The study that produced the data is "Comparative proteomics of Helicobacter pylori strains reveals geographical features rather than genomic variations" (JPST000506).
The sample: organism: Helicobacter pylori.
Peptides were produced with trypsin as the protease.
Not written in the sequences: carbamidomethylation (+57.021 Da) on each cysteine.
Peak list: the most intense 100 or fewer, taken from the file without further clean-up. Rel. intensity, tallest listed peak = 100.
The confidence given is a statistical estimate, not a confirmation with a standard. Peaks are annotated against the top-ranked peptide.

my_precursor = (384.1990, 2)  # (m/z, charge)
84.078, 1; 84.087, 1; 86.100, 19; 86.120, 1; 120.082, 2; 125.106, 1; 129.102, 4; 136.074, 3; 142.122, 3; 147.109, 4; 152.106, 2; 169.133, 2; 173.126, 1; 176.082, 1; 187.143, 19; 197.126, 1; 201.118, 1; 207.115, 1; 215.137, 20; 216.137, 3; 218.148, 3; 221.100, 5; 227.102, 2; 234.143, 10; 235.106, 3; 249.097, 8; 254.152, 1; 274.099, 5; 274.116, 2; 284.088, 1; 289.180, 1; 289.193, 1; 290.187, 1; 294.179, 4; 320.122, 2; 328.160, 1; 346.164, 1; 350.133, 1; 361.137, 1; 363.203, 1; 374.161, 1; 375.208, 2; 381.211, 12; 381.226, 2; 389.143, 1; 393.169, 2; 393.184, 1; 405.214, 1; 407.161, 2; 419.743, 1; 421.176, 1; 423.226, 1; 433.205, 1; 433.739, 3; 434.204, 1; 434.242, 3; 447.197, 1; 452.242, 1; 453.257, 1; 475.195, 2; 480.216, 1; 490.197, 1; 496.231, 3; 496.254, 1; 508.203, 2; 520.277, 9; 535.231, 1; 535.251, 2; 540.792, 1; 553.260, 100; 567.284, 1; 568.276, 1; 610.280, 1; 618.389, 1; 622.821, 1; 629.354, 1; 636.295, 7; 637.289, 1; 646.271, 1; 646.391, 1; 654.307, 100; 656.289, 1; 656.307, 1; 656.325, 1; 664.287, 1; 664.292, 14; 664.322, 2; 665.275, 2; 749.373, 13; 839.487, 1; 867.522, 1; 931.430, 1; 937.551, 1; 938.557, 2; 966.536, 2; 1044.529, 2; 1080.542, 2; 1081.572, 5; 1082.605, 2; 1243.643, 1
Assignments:
- 147.11: y1
- 234.14: y2
- 381.21: y3
- 496.23: y4
- 553.26: y5
- 654.31: y6
- 215.14: b2
- 129.10: y1-H2O
- 216.14: y2-H2O
- 363.20: y3-H2O
- 535.25: y5-H2O
- 636.30: y6-H2O
- 637.29: y6-NH3
- 197.13: b2-H2O
- 254.15: b3-H2O
- 187.14: a2
- 235.11: FS internal
- 274.10: TGD internal
- 320.12: GDF internal
- 350.13: DFS internal
- 120.08: imm(F)
Putative peptide: LTGDFSK
Assignment confidence: very likely, 90%
Other candidates: ITGDFSK (long shot, 5%)
Leucine and isoleucine cannot be told apart here.
Calculated monoisotopic mass: 766.3861 Da
Error: -3.5 ppm
Backbone bonds with an ion: 6 of 6
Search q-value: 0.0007
Protein's organism: Helicobacter pylori
Precursor neutral mass: 766.383 Da